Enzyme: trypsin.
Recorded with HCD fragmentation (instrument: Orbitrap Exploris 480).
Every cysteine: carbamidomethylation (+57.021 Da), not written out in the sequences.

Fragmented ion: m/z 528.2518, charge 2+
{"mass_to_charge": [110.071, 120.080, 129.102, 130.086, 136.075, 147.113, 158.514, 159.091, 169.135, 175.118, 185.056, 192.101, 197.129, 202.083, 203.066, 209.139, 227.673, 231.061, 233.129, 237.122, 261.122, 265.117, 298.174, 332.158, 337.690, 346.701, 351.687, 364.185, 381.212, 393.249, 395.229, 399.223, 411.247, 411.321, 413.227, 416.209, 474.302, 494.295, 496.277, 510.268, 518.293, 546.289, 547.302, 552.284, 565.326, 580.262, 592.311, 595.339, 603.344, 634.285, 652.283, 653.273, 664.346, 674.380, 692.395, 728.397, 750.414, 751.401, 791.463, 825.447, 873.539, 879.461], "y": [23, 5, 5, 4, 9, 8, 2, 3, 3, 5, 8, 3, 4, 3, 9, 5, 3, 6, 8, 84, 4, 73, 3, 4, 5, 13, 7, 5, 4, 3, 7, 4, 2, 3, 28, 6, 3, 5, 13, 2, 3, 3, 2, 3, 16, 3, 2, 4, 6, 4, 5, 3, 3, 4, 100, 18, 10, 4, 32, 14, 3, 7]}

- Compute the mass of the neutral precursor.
  1054.489 Da, the result of (m/z minus 1.00728) times 2.

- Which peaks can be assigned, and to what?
  147.113 y1
393.249 y3
494.295 y4
565.326 y5
728.397 y6
825.447 y7
413.227 y7++
231.061 b2
129.102 y1-H2O
130.086 y1-NH3
203.066 a2
120.080 F immonium
136.075 Y immonium

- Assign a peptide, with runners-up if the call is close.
  DDPYATFVK 99%

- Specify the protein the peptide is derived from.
  Cofilin-1 (CFL1, P23528), residues 65 to 73.

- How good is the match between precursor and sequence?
  That is an error of -7.6 ppm, since the calculated m/z is 528.2558.